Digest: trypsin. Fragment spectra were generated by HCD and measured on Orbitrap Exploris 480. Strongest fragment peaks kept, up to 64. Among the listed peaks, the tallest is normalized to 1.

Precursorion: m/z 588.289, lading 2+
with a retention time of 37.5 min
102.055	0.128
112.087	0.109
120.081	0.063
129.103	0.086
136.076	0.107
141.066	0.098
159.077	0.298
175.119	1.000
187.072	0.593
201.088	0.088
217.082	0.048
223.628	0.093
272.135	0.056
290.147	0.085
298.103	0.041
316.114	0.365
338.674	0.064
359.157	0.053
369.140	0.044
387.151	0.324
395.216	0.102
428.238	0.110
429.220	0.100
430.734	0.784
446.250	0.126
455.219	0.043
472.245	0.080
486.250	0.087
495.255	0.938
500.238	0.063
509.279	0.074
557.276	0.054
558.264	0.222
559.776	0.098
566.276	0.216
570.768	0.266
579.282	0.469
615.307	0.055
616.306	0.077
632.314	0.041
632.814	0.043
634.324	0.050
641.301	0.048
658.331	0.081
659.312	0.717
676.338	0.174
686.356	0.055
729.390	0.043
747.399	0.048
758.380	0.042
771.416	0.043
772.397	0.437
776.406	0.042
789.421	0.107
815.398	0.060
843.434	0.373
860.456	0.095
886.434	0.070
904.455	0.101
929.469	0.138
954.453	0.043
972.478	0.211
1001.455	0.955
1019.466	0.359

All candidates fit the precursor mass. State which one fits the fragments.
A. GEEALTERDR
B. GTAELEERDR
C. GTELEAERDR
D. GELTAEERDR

(A)
How many b and y ions match? 17 for A, 9 for B, 7 for C and 9 for D.

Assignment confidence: confident
Peak identities: immonium E 102.06; immonium R-NH3 112.09; a2 159.08; y1 175.12; b2 187.07; internal EA 201.09; y2-H2O 272.14; y2 290.15; b3-H2O 298.10; b3 316.11; y5 2+ 338.67; a4 359.16; b4-H2O 369.14; b4 387.15; y6 2+ 395.22; y3-H2O 428.24; y3-NH3 429.22; y7 2+ 430.73; y3 446.25; a5 472.25; y8-H2O 2+ 486.25; y8 2+ 495.26; b5 500.24; y4-H2O 557.28; y4-NH3 558.26; y9 2+ 559.78; prec-H2O 2+ 579.28; y5-H2O 658.33; y5-NH3 659.31; y5 676.34; y6-H2O 771.42; y6-NH3 772.40; y6 789.42; y7-NH3 843.43; y7 860.46; b8 886.43; y8-NH3 972.48; b9 1001.46